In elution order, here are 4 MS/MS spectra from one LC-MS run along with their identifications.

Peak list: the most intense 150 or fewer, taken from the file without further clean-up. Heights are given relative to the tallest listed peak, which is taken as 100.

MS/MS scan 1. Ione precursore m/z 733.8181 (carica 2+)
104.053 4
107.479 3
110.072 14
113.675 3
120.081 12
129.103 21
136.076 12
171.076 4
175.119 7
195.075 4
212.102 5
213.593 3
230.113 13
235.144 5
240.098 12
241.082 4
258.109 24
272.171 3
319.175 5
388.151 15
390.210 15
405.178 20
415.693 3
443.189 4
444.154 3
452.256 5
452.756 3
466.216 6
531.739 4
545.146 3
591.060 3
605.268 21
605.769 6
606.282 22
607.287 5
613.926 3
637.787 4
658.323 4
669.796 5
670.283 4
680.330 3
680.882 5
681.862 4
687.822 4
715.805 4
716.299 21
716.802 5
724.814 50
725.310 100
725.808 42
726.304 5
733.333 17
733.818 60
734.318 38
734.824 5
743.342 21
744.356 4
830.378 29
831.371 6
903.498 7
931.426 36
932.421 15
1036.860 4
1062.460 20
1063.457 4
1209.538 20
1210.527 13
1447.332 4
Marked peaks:
175.119 y1
319.175 y3
390.210 y4
606.282 y6
743.342 y7
830.378 y8
415.693 y8 2+
931.426 y9
466.216 y9 2+
1062.460 y10
531.739 y10 2+
1209.538 y11
605.268 y11 2+
669.796 y12 2+
258.109 b2
405.178 b3
240.098 b2-H2O
241.082 b2-NH3
388.151 b3-NH3
230.113 a2
724.814 precursor-H2O 2+
725.310 precursor-NH3 2+
733.818 precursor 2+
104.053 Imm-M
110.072 Imm-H
120.081 Imm-F
605.769 y11 2+ 13C
607.287 y6 13C
725.808 precursor-NH3 2+ 13C
726.304 precursor-NH3 2+ 13C2
734.318 precursor 2+ 13C
734.824 precursor 2+ 13C2
932.421 y9 13C
1063.457 y10 13C
Possible identities:
- QEFMTSHSEAGSR, 99%
Bond coverage: 10 of 12
Residues the ladder does not order: S8-E9, G11-S12

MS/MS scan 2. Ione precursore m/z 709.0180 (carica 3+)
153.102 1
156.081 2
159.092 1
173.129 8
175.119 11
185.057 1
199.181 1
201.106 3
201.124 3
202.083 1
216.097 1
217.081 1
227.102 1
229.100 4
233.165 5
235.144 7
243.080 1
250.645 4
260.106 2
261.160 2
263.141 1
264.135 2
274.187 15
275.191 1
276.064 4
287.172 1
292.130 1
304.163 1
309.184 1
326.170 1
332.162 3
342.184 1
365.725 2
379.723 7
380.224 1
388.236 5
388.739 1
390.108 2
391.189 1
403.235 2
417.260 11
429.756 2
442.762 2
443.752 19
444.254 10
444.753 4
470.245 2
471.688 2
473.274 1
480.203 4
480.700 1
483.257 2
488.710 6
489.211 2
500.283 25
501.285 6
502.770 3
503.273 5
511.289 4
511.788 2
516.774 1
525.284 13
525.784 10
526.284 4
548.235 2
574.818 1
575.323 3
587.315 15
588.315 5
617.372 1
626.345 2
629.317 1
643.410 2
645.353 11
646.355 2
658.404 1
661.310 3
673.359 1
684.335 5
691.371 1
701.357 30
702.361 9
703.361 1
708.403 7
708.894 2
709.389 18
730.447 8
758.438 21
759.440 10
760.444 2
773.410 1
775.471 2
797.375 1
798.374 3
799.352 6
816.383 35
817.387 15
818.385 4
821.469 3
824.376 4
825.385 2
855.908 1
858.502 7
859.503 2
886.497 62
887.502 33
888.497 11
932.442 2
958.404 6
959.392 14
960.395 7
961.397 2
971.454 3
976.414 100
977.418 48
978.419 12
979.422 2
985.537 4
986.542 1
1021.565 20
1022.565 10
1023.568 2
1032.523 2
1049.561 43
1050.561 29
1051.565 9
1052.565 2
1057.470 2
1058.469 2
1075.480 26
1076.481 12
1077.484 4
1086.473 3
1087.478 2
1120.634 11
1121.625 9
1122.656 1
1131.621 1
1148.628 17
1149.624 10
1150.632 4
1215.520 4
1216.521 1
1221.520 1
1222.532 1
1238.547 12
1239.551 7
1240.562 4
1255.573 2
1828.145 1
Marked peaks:
175.119 y1
274.187 y2
500.283 y4
250.645 y4 2+
587.315 y5
701.357 y6
816.383 y7
976.414 y8
488.710 y8 2+
1075.480 y9
1238.547 y10
932.442 y15 2+
261.160 b2
417.260 b3
645.353 b5
758.438 b6
379.723 b6 2+
886.497 b7
443.752 b7 2+
1049.561 b8
525.284 b8 2+
1148.628 b9
574.818 b9 2+
483.257 y4-NH3
684.335 y6-NH3
798.374 y7-H2O
799.352 y7-NH3
958.404 y8-H2O
959.392 y8-NH3
480.203 y8-NH3 2+
1057.470 y9-H2O
1221.520 y10-NH3
1032.523 b8-NH3
516.774 b8-NH3 2+
233.165 a2
730.447 a6
858.502 a7
1021.565 a8
1120.634 a9
201.106 internal-PM-CO
202.083 internal-NS
227.102 internal-PE
229.100 internal-PM
235.144 internal-YV-CO
260.106 internal-VC[Carbamidomethyl]
263.141 internal-YV
264.135 internal-QY-CO
276.064 internal-C[Carbamidomethyl]D
292.130 internal-QY
326.170 internal-PEV
342.184 internal-PML
390.108 internal-C[Carbamidomethyl]DN
470.245 internal-PMLQ
275.191 y2 13C
380.224 b6 2+ 13C
444.254 b7 2+ 13C
444.753 b7 2+ 13C2
489.211 y8 2+ 13C
501.285 y4 13C
525.784 b8 2+ 13C
526.284 b8 2+ 13C2
575.323 b9 2+ 13C
588.315 y5 13C
646.355 b5 13C
702.361 y6 13C
703.361 y6 13C2
759.440 b6 13C
760.444 b6 13C2
817.387 y7 13C
818.385 y7 13C2
859.503 a7 13C
887.502 b7 13C
960.395 y8-NH3 13C
961.397 y8-NH3 13C2
977.418 y8 13C
978.419 y8 13C2
979.422 y8 13C3
1022.565 a8 13C
1023.568 a8 13C2
1050.561 b8 13C
1051.565 b8 13C2
1052.565 b8 13C3
1058.469 y9-H2O 13C
1076.481 y9 13C
1077.484 y9 13C2
1149.624 b9 13C
1150.632 b9 13C2
1222.532 y10-NH3 13C
1239.551 y10 13C
1240.562 y10 13C2
Possible identities:
- FLRPMLQYVC[Carbamidomethyl]DNSPEVR at M+1, 90%
Bond coverage: 13 of 16
Residues the ladder does not order: F1-L2, P4-M5, P14-E15

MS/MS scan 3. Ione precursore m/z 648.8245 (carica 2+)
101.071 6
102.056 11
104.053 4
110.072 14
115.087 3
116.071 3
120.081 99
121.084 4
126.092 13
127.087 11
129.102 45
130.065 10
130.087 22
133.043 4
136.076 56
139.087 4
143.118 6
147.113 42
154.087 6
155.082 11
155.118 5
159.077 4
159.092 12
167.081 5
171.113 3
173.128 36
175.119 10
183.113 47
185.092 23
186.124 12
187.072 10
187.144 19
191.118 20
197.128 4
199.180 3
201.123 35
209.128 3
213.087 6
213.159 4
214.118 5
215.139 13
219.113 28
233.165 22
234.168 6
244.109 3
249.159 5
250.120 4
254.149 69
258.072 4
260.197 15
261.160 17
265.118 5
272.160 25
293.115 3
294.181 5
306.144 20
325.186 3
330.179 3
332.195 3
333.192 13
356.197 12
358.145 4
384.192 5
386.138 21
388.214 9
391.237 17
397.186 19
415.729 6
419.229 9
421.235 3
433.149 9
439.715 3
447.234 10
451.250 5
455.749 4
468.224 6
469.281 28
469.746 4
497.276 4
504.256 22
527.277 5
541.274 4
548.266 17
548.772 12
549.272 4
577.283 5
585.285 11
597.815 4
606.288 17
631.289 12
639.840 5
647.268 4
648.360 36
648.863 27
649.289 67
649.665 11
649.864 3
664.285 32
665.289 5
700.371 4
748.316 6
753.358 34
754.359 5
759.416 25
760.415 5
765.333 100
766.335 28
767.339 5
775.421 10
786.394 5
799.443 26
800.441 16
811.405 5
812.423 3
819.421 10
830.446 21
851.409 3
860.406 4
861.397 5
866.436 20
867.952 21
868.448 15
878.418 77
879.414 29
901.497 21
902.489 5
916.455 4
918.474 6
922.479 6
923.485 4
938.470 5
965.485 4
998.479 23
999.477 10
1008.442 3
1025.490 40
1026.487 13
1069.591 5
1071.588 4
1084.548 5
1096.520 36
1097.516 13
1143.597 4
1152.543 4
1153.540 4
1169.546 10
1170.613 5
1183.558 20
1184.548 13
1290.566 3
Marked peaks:
147.113 y1
333.192 y2
447.234 y3
504.256 y4
664.285 y5
765.333 y6
878.418 y7
439.715 y7 2+
1025.490 y8
1096.520 y9
1183.558 y10
201.123 b2
272.160 b3
419.229 b4
129.102 y1-H2O
130.087 y1-NH3
860.406 y7-H2O
861.397 y7-NH3
183.113 b2-H2O
254.149 b3-H2O
173.128 a2
159.077 internal-SA
187.144 internal-LT-CO
191.118 internal-AF-CO
197.128 internal-LT-H2O
215.139 internal-LT
219.113 internal-AF
233.165 internal-FL-CO
261.160 internal-FL
306.144 internal-SAF
332.195 internal-AFL
433.149 internal-TC[Carbamidomethyl]GN
120.081 Imm-F
133.043 Imm-C(cam)
159.092 Imm-W
121.084 Imm-F 13C
234.168 internal-FL-CO 13C
665.289 y5 13C
766.335 y6 13C
767.339 y6 13C2
879.414 y7 13C
1026.487 y8 13C
1097.516 y9 13C
Possible identities:
- LSAFLTC[Carbamidomethyl]GNWK, 99%
Bond coverage: 10 of 10
Residues the ladder does not order: none

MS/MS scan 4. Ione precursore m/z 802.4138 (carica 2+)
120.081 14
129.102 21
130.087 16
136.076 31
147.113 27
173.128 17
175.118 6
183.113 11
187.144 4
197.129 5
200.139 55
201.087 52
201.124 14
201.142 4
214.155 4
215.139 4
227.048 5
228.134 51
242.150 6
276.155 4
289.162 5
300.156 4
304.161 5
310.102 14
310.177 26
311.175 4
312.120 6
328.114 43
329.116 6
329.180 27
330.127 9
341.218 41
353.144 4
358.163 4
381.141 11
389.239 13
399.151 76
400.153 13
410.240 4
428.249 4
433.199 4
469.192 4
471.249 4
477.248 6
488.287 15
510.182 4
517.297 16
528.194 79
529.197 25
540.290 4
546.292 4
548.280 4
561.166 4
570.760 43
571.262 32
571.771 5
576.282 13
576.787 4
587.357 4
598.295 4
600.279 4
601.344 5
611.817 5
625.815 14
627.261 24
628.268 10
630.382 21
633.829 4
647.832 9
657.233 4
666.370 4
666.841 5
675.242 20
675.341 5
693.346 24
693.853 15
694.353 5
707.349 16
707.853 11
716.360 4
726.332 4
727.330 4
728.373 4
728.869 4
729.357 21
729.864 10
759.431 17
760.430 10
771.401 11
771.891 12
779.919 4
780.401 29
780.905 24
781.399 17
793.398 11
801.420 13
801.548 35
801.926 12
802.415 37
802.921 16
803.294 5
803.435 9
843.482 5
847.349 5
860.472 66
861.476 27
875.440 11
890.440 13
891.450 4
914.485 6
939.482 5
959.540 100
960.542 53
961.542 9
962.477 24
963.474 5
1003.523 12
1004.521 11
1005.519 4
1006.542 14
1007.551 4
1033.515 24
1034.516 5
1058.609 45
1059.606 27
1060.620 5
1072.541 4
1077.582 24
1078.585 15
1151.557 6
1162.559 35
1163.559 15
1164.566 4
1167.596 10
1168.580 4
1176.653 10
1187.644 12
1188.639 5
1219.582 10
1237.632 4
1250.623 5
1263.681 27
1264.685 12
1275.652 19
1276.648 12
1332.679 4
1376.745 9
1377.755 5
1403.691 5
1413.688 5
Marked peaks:
147.113 y1
276.155 y2
389.239 y3
517.297 y4
630.382 y5
759.431 y6
860.472 y7
959.540 y8
1058.609 y9
1187.644 y10
129.102 y1-H2O
130.087 y1-NH3
328.114 b3-H2O
399.151 b4-H2O
528.194 b5-H2O
627.261 b6-H2O
726.332 b7-H2O
793.398 precursor-H2O 2+
300.156 internal-AEV
312.120 internal-EAE-H2O
330.127 internal-EAE
329.116 b3-H2O 13C
400.153 b4-H2O 13C
529.197 b5-H2O 13C
628.268 b6-H2O 13C
760.430 y6 13C
861.476 y7 13C
960.542 y8 13C
961.542 y8 13C2
1059.606 y9 13C
1188.639 y10 13C
Possible identities:
- Q[Deamidated]SEAEVVTEIQLEK, 85%
Bond coverage: 10 of 13
Residues the ladder does not order: Q1-A4

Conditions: Taxonomy: Homo sapiens. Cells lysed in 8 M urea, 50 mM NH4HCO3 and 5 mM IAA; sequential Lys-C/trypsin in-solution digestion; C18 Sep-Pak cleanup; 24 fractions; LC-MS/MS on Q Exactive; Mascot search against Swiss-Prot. Sample conditions: run type: fraction series; strain: Hep3B; material: cells; health: hepatocellular carcinoma; method: Q Exactive, data-dependent LC-MS/MS; fraction: fraction 19. Fragmentation | HCD.